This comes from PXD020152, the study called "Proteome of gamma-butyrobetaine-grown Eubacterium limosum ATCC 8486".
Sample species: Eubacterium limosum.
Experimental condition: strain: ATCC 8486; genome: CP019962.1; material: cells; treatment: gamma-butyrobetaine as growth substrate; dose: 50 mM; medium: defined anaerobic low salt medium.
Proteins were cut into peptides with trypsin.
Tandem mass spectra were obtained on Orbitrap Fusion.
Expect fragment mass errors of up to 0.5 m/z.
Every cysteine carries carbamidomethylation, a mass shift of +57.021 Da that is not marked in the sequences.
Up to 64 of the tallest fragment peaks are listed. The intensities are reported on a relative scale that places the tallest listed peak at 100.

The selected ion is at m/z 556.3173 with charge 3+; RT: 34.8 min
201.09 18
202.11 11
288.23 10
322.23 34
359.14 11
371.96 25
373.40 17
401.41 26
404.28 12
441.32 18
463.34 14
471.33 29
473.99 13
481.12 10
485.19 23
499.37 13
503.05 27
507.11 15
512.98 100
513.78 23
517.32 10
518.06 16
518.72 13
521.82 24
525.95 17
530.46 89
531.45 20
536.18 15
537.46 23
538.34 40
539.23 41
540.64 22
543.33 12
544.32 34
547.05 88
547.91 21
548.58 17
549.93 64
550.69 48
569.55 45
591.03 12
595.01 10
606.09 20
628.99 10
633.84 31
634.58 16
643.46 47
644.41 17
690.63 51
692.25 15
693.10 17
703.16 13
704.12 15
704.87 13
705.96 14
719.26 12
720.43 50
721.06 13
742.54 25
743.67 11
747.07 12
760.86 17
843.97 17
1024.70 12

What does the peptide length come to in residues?
14 residues long.

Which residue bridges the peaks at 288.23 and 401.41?
The difference is 113.18, which corresponds to leucine or isoleucine (L/I), residue mass 113.08.

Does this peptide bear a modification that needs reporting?
Nope.

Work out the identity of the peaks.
{"y2 +LR": 288.23, "y3 +I": 401.41, "y4 +E": 530.46, "y5 +L": 643.46, "y5²⁺": 322.23, "y6 +V": 742.54, "y6²⁺": 371.96, "y8²⁺ +PE": 485.19, "b4": 471.33, "b8²⁺": 463.34, "b9 +V": 1024.70, "b9²⁺": 512.98, "b10²⁺ +L": 569.55, "b11²⁺ +E": 633.84, "b12²⁺ +I": 690.63, "b13²⁺ +L": 747.07, "y4 13C": 531.45, "y5 13C": 644.41, "y6 13C": 743.67}

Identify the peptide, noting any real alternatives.
1) DLNKLDPEVLEILR	firm

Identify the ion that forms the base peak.
m/z 512.98 is identified as b9²⁺, representing the first 9 residues (DLNKLDPEV), charge 2+.